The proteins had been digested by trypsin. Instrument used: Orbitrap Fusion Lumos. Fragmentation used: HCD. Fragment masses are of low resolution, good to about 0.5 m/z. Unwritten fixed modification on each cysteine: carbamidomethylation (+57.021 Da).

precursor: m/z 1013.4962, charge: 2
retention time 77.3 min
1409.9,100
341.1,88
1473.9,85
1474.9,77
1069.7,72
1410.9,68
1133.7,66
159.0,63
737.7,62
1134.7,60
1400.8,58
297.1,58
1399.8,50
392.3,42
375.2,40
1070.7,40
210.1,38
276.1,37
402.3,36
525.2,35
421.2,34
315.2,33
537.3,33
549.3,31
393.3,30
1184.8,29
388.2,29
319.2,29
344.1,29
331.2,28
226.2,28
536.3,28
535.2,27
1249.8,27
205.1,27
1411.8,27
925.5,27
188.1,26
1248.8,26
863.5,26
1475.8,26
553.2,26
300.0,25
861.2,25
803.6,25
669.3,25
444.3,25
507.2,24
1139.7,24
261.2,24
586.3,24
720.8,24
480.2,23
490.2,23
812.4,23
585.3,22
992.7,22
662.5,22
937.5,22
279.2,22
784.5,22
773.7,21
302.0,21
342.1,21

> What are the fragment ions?
331.2 y3 +AIK, 402.3 y4 +A, 549.3 y5 +F, 662.5 y6 +L, 937.5 y8 +M(ox)Q, 1133.7 y10 +PV, 1248.8 y11 +D, 1473.9 y13 +PQ, 737.7 y13++, 159.0 b2 +TG, 319.2 b3 +C, 553.2 b5 +SF, 388.2 b4-H2O, 535.2 b5-H2O, 1134.7 y10 isotope, 1474.9 y13 isotope

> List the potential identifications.
TGCSFPQDPVM(ox)QLFAAIK
Match confidence: high
Alternatives: -

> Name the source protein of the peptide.
Pyruvate, phosphate dikinase (Tb11.02.4150, Q385E1), residues 197 to 214.

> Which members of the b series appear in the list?
b2, b3 and b5.

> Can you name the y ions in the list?
y3, y4, y5, y6, y8, y10, y11 and y13.

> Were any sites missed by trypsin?
Zero missed sites.